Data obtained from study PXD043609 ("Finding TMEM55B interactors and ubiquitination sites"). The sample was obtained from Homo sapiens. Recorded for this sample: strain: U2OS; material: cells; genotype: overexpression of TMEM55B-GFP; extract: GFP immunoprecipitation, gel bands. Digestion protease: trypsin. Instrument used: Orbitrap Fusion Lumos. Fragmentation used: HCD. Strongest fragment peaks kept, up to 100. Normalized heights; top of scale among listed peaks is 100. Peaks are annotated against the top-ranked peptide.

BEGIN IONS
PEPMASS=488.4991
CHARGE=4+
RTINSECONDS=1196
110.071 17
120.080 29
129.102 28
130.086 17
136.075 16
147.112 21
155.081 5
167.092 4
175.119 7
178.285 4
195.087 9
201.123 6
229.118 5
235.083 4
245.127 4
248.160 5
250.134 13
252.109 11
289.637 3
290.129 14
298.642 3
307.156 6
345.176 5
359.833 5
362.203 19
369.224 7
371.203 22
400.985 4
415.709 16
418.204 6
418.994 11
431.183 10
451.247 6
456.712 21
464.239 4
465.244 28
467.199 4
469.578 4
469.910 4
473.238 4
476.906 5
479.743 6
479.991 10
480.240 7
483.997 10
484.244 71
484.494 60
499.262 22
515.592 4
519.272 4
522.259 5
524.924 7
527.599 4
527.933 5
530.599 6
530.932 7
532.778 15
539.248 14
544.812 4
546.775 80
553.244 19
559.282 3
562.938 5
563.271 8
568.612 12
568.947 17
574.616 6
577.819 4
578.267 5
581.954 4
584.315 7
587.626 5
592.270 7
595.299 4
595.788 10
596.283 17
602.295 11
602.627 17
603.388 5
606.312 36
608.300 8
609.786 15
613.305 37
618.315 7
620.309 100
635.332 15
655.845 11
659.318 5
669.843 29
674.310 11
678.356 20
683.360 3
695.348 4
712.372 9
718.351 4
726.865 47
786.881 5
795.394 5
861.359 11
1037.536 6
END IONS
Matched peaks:
immonium H 110.07
b2-NH3 2+ 120.08
y1-H2O 129.10
y1-NH3 130.09
immonium Y 136.08
y1 147.11
y4 3+ 167.09
y2 248.16
y4 2+ 250.13
int. NH 252.11
y5-NH3 2+ 298.64
y5 2+ 307.16
y3-NH3 345.18
y3 362.20
b3 371.20
b7 2+ 415.71
b8 2+ 465.24
int. NHNT 467.20
precursor-H2O 4+ 484.00
precursor-NH3 4+ 484.24
precursor-NH3 4+ iso1 484.49
y4 499.26
y13 3+ 527.60
y13 3+ iso1 527.93
b13 3+ 530.60
b13 3+ iso1 530.93
b9 2+ 546.78
b5 559.28
b14 3+ 568.61
b14 3+ iso1 568.95
y5-H2O 595.30
y5-NH3 596.28
b15 3+ 602.30
b15 3+ iso1 602.63
y5 613.31
b10 2+ 620.31
b11 2+ 669.84
b6 674.31
y6-NH3 695.35
y6 712.37
b12-NH3 2+ 718.35
b12 2+ 726.87
b13-NH3 2+ 786.88
b13 2+ 795.39
Proposed peptide: RVDSTDRVYFVNHNTK [0.99]
Modifications: none
Calculated monoisotopic mass: 1949.9708 Da
Precursor mass error: -1.8 ppm
Share of listed intensity explained: 66%
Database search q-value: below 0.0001
Organism: Homo sapiens
Observed mass: 1949.967 Da